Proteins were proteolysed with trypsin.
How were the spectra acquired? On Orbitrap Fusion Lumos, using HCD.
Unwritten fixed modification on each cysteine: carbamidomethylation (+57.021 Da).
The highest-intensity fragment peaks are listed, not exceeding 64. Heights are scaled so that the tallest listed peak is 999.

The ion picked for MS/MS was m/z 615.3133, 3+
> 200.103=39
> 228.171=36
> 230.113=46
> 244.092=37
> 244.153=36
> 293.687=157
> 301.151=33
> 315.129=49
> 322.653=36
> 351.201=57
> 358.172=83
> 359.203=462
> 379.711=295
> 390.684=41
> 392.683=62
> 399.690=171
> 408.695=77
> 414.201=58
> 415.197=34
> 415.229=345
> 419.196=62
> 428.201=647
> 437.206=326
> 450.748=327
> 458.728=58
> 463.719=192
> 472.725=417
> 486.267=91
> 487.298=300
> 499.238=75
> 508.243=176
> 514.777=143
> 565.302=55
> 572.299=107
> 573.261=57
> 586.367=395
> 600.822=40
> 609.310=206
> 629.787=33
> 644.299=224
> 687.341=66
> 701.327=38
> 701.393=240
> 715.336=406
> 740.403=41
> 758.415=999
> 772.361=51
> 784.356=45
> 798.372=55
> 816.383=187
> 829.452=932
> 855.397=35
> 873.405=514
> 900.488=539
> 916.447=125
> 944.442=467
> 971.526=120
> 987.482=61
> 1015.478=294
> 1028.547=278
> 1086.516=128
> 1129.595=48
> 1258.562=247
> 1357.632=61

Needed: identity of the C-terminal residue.
Arginine [R].

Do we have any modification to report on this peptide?
None to report.

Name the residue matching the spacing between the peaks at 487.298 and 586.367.
A gap of 99.069 fits valine (V), residue mass 99.068.

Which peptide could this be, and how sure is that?
ERESAAATGAAAGDVKPSR
Posterior probability: 0.98

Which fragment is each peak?
| m/z | ion |
|---|---|
| 359.203 | y3 +PSR |
| 487.298 | y4 +K |
| 244.153 | y4 2+ |
| 586.367 | y5 +V |
| 293.687 | y5 2+ |
| 701.393 | y6 +D |
| 351.201 | y6 2+ |
| 758.415 | y7 +G |
| 379.711 | y7 2+ |
| 829.452 | y8 +A |
| 415.229 | y8 2+ |
| 900.488 | y9 +A |
| 450.748 | y9 2+ |
| 971.526 | y10 +A |
| 486.267 | y10 2+ |
| 1028.547 | y11 +G |
| 514.777 | y11 2+ |
| 1129.595 | y12 +T |
| 565.302 | y12 2+ |
| 600.822 | y13 2+ +A |
| 572.299 | y18 3+ |
| 415.197 | b3 +ERE |
| 573.261 | b5 +SA |
| 644.299 | b6 +A |
| 322.653 | b6 2+ |
| 715.336 | b7 +A |
| 358.172 | b7 2+ |
| 816.383 | b8 +T |
| 408.695 | b8 2+ |
| 873.405 | b9 +G |
| 437.206 | b9 2+ |
| 944.442 | b10 +A |
| 472.725 | b10 2+ |
| 1015.478 | b11 +A |
| 508.243 | b11 2+ |
| 1086.516 | b12 +A |
| 1258.562 | b14 +GD |
| 629.787 | b14 2+ |
| 1357.632 | b15 +V |
| 740.403 | y7-H2O |
| 798.372 | b8-H2O |
| 399.690 | b8-H2O 2+ |
| 855.397 | b9-H2O |
| 428.201 | b9-H2O 2+ |
| 463.719 | b10-H2O 2+ |
| 499.238 | b11-H2O 2+ |
| 687.341 | a7 |
| 916.447 | a10 |
| 987.482 | a11 |
| 609.310 | parent-H2O 3+ |
| 200.103 | int GAA |
| 228.171 | int VK |
| 230.113 | int SAA |
| 244.092 | int AGD |
| 301.151 | int SAAA |
| 315.129 | int AAGD |